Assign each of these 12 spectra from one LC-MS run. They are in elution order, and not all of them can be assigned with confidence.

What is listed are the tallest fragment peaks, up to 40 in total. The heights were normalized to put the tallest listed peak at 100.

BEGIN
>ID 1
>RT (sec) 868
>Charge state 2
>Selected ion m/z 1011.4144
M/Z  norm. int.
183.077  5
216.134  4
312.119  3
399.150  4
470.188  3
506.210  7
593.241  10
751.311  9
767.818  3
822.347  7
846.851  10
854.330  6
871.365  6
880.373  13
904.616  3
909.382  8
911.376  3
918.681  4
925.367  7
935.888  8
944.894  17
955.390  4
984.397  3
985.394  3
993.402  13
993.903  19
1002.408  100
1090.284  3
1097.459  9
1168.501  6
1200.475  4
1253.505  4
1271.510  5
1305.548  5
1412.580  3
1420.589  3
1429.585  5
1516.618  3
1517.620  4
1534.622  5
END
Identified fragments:
506.210: y(4)
593.241: y(5)
751.311: y(7)
822.347: y(8)
909.382: y(9)
1097.459: y(11)
1168.501: y(12)
1305.548: y(13)
1420.589: y(14)
1534.622: y(15)
767.818: y(15) 2+
846.851: y(17) 2+
911.376: y(18) 2+
854.330: b(8)
925.367: b(9)
1200.475: b(12)
1271.510: b(13)
1429.585: b(15)
1516.618: b(16)
880.373: b(18) 2+
944.894: b(19) 2+
993.402: y(10)-NH3
183.077: b(2)-H2O
312.119: b(3)-H2O
399.150: b(4)-H2O
470.188: b(5)-H2O
1253.505: b(13)-H2O
871.365: b(18)-H2O 2+
935.888: b(19)-H2O 2+
1002.408: precursor-H2O 2+
216.134: int. SK
1517.620: b(16) 13C
Best candidate: (ac)-ASESANDHASTSAGTSKDED, probability 0.75

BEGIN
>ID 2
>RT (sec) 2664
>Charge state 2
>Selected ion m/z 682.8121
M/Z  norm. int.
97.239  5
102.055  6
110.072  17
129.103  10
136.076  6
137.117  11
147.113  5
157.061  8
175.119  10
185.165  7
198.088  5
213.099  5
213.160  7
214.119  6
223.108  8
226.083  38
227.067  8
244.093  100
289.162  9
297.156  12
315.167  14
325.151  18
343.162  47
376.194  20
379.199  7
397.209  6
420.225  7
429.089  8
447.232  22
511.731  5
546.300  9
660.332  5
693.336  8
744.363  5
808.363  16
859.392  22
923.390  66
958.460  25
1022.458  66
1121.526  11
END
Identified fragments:
175.119: y(1)
289.162: y(2)
376.194: y(3)
447.232: y(4)
546.300: y(5)
693.336: y(6)
808.363: y(7)
923.390: y(8)
1022.458: y(9)
511.731: y(9) 2+
1121.526: y(10)
244.093: b(2)
343.162: b(3)
744.363: y(7)-CH4SO
859.392: y(8)-CH4SO
958.460: y(9)-CH4SO
226.083: b(2)-H2O
227.067: b(2)-NH3
325.151: b(3)-H2O
102.055: a(1)
315.167: a(3)
214.119: int. NV
Best candidate: (ac)-SNVVDDM(ox)VASNR, probability 0.85

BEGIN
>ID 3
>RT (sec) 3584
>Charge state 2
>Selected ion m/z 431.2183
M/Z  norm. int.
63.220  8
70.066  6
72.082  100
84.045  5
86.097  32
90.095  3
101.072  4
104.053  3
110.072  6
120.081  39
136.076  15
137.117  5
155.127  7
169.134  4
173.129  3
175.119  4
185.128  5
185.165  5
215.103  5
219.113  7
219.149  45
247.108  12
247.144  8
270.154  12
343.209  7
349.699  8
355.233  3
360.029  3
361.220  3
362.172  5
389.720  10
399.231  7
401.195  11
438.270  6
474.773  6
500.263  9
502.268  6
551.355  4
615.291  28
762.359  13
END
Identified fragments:
155.127: y(1)
270.154: y(2)
401.195: y(3)
500.263: y(4)
615.291: y(5)
762.359: y(6)
247.144: b(2)
362.172: b(3)
137.117: y(1)-H2O
219.149: a(2)
215.103: int. DV
72.082: imm(V)
104.053: imm(M)
120.081: imm(F)
Best candidate: VFDVMDK(+8), probability 0.99

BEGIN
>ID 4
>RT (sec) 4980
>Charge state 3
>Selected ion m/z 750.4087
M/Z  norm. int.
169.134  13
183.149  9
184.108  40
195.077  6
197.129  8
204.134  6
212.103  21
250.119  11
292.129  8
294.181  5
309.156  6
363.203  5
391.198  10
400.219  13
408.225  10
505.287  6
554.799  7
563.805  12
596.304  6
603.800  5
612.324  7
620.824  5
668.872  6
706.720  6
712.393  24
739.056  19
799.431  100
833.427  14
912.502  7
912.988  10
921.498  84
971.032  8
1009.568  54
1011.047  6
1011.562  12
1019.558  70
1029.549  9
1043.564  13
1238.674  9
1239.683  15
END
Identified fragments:
204.134: y(2)
799.431: y(7)
400.219: y(7) 2+
1009.568: y(9)
505.287: y(9) 2+
1238.674: y(11)
921.498: y(16) 2+
971.032: y(17) 2+
1019.558: y(18) 2+
712.393: y(19) 3+
212.103: b(2)
309.156: b(3)
408.225: b(4)
620.824: b(11) 2+
912.988: y(16)-NH3 2+
1011.047: y(18)-NH3 2+
195.077: b(2)-NH3
292.129: b(3)-NH3
391.198: b(4)-NH3
184.108: a(2)
169.134: int. PV-CO
197.129: int. PV
294.181: int. PPV
596.304: int. PQQ(deam)LQ
Best candidate: NPPVPQLHQTQPIPQQ(deam)LQGK, probability 0.30 / NPPVPQLHQTQPIPQQLQ(deam)GK, probability 0.30 / NPPVPQLHQTQPIPQ(deam)QLQGK, probability 0.25
The peaks do not settle the modification site.

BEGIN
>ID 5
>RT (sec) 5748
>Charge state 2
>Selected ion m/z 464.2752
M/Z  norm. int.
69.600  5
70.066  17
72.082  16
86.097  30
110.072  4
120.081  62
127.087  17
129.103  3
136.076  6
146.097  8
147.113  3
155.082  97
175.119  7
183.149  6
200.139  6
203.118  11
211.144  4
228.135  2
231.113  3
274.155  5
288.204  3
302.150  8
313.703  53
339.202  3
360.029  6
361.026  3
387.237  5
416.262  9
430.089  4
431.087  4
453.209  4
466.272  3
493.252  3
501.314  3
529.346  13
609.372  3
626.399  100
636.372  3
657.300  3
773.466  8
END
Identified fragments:
175.119: y(1)
288.204: y(2)
416.262: y(3)
529.346: y(4)
626.399: y(5)
313.703: y(5) 2+
773.466: y(6)
387.237: y(6) 2+
155.082: b(2)
302.150: b(3)
609.372: y(5)-NH3
127.087: a(2)
274.155: a(3)
183.149: int. PL-CO
211.144: int. PL
339.202: int. PLQ
70.066: imm(P)
86.097: imm(L/I)
120.081: imm(F)
Best candidate: (+26)-AGFPLQLR, probability 0.85

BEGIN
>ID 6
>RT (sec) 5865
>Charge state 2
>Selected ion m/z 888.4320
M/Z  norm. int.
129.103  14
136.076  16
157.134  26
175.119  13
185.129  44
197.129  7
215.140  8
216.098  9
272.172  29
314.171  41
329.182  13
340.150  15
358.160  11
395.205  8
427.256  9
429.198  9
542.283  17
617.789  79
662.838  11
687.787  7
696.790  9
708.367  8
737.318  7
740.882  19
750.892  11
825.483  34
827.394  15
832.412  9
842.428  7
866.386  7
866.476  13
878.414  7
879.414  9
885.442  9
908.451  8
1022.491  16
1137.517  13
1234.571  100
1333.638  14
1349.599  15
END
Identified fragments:
175.119: y(1)
395.205: y(3)
708.367: y(6)
908.451: y(8)
1022.491: y(9)
1137.517: y(10)
1234.571: y(11)
617.789: y(11) 2+
1349.599: y(12)
185.129: b(2)
314.171: b(3)
427.256: b(4)
542.283: b(5)
157.134: a(2)
879.414: precursor-H2O 2+
340.150: int. ELD-H2O
358.160: int. ELD
136.076: imm(Y)
Best candidate: ALELDPN(deam)NAEAIEGYR, probability 0.98

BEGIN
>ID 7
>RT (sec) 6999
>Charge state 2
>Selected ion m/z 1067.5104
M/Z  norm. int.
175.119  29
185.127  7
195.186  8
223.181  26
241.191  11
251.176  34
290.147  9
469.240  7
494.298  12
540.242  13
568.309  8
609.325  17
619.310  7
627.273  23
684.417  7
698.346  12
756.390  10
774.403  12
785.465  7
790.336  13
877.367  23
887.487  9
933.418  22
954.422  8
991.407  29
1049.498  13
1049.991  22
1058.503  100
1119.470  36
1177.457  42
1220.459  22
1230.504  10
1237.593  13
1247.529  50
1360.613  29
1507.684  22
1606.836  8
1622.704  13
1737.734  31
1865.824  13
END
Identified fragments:
175.119: y(1)
290.147: y(2)
540.242: y(4)
627.273: y(5)
790.336: y(6)
877.367: y(7)
991.407: y(8)
1119.470: y(9)
1247.529: y(10)
1360.613: y(11)
1507.684: y(12)
1622.704: y(13)
1737.734: y(14)
1865.824: y(15)
933.418: y(15) 2+
774.403: b(6)
887.487: b(7)
1230.504: y(10)-NH3
251.176: b(2)-H2O
494.298: b(4)-H2O
609.325: b(5)-H2O
756.390: b(6)-H2O
241.191: a(2)
1058.503: precursor-H2O 2+
Best candidate: (ac)-LLKDDFLQQNSYSSYDR, probability 0.85

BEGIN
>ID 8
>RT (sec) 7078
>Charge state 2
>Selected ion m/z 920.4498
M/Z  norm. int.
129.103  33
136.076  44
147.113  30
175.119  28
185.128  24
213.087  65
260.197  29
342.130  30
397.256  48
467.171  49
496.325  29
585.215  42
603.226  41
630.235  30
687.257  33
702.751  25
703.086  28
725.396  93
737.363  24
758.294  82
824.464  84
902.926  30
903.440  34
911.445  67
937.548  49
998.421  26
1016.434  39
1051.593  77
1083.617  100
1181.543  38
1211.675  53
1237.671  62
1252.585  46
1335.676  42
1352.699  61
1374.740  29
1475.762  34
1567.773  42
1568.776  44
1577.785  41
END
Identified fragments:
147.113: y(1)
260.197: y(2)
397.256: y(3)
496.325: y(4)
725.396: y(6)
824.464: y(7)
937.548: y(8)
1051.593: y(9)
1237.671: y(10)
1352.699: y(11)
603.226: b(5)
1016.434: b(8)
129.103: y(1)-H2O
1335.676: y(11)-NH3
213.087: b(2)-H2O
342.130: b(3)-H2O
585.215: b(5)-H2O
998.421: b(8)-H2O
911.445: precursor-H2O 2+
Best candidate: (ac)-TSEQDWNLVNDVHLK, probability 0.85

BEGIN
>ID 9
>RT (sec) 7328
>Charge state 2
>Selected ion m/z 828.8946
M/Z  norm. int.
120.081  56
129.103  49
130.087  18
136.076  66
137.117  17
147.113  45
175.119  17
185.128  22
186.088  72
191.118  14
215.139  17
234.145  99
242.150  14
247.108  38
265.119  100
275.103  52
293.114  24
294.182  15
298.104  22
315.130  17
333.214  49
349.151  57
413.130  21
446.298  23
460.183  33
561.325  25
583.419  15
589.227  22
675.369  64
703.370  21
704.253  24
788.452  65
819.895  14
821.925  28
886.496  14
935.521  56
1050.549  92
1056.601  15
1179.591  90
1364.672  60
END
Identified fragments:
147.113: y(1)
234.145: y(2)
333.214: y(3)
446.298: y(4)
561.325: y(5)
675.369: y(6)
788.452: y(7)
935.521: y(8)
1050.549: y(9)
1179.591: y(10)
1364.672: y(12)
293.114: b(2)
129.103: y(1)-H2O
130.087: y(1)-NH3
275.103: b(2)-H2O
460.183: b(4)-H2O
589.227: b(5)-H2O
704.253: b(6)-H2O
265.119: a(2)
186.088: int. GQ
315.130: int. GQE
349.151: int. YGQ
120.081: imm(F)
136.076: imm(Y)
Best candidate: Q(deam)YGQEDFLNDLVSK, probability 0.90 / QYGQEDFLNDLVSK selected as M+1, probability 0.05
The extra dalton could be deamidation or an isotope peak.

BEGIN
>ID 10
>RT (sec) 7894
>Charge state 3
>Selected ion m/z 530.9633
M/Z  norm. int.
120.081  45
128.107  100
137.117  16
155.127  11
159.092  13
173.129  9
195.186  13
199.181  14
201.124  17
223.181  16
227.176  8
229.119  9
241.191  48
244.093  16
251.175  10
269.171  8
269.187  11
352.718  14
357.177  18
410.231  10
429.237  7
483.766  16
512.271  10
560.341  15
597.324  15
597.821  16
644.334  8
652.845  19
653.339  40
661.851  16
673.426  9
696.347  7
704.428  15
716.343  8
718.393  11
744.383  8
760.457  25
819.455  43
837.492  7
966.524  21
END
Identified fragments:
560.341: y(5)
673.426: y(6)
760.457: y(7)
716.343: b(7)
Best candidate: TQNVMAALSISNIVK selected as M+2, probability 0.65

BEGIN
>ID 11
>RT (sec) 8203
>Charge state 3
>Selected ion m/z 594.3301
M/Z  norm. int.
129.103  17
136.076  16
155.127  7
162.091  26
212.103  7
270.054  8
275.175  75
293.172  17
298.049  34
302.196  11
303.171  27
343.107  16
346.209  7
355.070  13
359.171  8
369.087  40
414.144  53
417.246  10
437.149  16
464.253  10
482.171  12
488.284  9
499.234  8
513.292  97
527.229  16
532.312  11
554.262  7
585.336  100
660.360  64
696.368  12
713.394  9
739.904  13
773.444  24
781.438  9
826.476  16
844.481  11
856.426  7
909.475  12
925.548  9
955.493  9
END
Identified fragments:
346.209: y(4)
417.246: y(5)
488.284: y(6)
585.336: y(7)
293.172: y(7) 2+
713.394: y(8)
826.476: y(9)
925.548: y(10)
739.904: y(14) 2+
303.171: b(2)
856.426: b(6)
955.493: b(7)
129.103: y(1)-H2O
696.368: y(8)-NH3
554.262: int. YFDK
136.076: imm(Y)
Best candidate: (+26)-LYFDKYVLQPAAAGAK, probability 0.80

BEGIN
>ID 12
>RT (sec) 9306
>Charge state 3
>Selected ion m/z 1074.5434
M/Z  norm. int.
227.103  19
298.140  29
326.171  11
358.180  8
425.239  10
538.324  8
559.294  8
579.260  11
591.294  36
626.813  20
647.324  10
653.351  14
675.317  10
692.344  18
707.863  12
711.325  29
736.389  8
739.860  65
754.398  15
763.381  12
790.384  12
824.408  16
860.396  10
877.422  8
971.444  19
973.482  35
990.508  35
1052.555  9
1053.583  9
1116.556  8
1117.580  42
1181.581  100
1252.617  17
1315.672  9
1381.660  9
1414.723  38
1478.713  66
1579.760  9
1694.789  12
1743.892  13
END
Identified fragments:
971.444: y(8)
1181.581: y(10)
591.294: y(10) 2+
1252.617: y(11)
626.813: y(11) 2+
1381.660: y(12)
1478.713: y(13)
739.860: y(13) 2+
1579.760: y(14)
790.384: y(14) 2+
1694.789: y(15)
1116.556: y(20) 2+
579.260: b(5)
692.344: b(6)
763.381: b(7)
877.422: b(8)
990.508: b(9)
1315.672: b(12)
1743.892: b(16)
675.317: b(6)-NH3
860.396: b(8)-NH3
973.482: b(9)-NH3
227.103: int. PE
298.140: int. PEA
326.171: int. LPD
425.239: int. PDLV
538.324: int. PDLVL
653.351: int. PDLVLD
Best candidate: GFNM(ox)LLANLPDLVLDTPEAPIMLGNFM(diox)AR, probability 0.45 / GFNM(ox)LLANLPDLVLDTPEAPIM(diox)LGNFMAR, probability 0.45
The peaks do not settle the modification site.

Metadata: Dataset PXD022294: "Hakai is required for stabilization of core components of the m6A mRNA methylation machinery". Species: Drosophila melanogaster. The study asks how the E3 ubiquitin ligase Hakai contributes to the m6A mRNA methyltransferase complex in Drosophila S2R+ cells. Proteome analyses compared Hakai-depleted cells with lacZ dsRNA control cells using SILAC forward and reverse label swaps, and label-free proteomes were acquired for control knockdowns. The sample: strain: S2R+; material: cells; silac mix: Hakai knockdown (heavy) vs lacZ control knockdown (light), forward. Proteolysis was carried out with trypsin. How were the spectra acquired? On Q Exactive Plus, using HCD.